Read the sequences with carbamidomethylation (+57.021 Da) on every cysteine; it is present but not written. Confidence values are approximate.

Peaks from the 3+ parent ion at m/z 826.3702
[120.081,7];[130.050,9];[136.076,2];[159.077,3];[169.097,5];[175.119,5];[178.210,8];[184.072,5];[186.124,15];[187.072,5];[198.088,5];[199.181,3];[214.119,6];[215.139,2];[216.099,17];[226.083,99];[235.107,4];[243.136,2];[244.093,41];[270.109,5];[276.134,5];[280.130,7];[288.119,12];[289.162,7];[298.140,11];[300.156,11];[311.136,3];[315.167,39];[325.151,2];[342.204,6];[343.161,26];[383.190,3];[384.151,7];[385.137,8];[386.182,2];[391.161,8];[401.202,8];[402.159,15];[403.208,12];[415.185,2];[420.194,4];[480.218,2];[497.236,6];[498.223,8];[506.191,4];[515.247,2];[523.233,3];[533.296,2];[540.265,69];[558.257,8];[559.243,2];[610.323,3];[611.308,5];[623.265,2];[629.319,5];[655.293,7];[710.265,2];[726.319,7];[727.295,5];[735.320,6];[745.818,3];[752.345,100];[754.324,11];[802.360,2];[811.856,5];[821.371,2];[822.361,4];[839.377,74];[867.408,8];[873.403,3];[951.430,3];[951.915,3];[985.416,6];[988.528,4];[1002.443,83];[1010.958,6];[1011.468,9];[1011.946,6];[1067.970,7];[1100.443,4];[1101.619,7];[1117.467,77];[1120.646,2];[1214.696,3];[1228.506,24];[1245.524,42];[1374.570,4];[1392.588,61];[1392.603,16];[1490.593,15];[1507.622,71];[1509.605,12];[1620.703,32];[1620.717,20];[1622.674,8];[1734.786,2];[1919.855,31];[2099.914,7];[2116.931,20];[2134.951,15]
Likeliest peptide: (+42.01)-SNVNTGELLDFQDYSPDHNNR (99%)
Molecular formula: C104H153N31O40
Theoretical neutral mass: 2476.0891 Da
Error: -0.1 ppm
Source protein: Protein YIPF (LOC113502936, A0A7E5WJK7)
Taxon: Trichoplusia ni
Precursor neutral mass: 2476.089 Da
Stretches of unproven order: G6-E7
Assigned peaks:
175.12 y1
289.16 y2
403.21 y3
540.27 y4
655.29 y5
752.35 y6
839.38 y7
420.19 y7^2
1002.44 y8
1117.47 y9
559.24 y9^2
1245.52 y10
623.27 y10^2
1392.59 y11
1507.62 y12
754.32 y12^2
1620.70 y13
867.41 y14^2
1919.86 y16
1010.96 y17^2
2134.95 y18
1067.97 y18^2
130.05 b1
244.09 b2
343.16 b3
558.26 b5
386.18 y3-NH3
523.23 y4-NH3
735.32 y6-NH3
821.37 y7-H2O
822.36 y7-NH3
985.42 y8-NH3
1100.44 y9-NH3
1228.51 y10-NH3
1374.57 y11-H2O
1490.59 y12-NH3
951.43 y16-H2O^2
951.92 y16-NH3^2
2116.93 y18-H2O
226.08 b2-H2O
325.15 b3-H2O
727.30 b7-NH3
1620.72 b14-H2O
216.10 a2
315.17 a3
159.08 internal-TG
186.12 internal-NV-CO
187.07 internal-GE
214.12 internal-NV
215.14 internal-EL-CO
243.14 internal-EL
270.11 internal-TGE-H2O
276.13 internal-FQ
288.12 internal-TGE
300.16 internal-GEL
342.20 internal-LLD
391.16 internal-DFQ
401.20 internal-TGEL
506.19 internal-DFQD
120.08 immonium F
136.08 immonium Y
1011.47 y17^2 isotope

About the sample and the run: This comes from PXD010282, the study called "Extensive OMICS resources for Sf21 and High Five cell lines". Species in the dataset: Spodoptera frugiperda and Trichoplusia ni. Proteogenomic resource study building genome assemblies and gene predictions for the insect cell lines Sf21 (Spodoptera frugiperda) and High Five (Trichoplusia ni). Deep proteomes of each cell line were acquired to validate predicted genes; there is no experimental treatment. Experimental condition: strain: High Five; material: cells; extract: tryptic peptides, high pH reversed-phase prefractionated; method: MaxQuant Andromeda peak list, HCD FTMS. The proteins had been digested by trypsin. Multiply charged fragments may be listed at their singly charged m/z, since the data were charge-deconvoluted.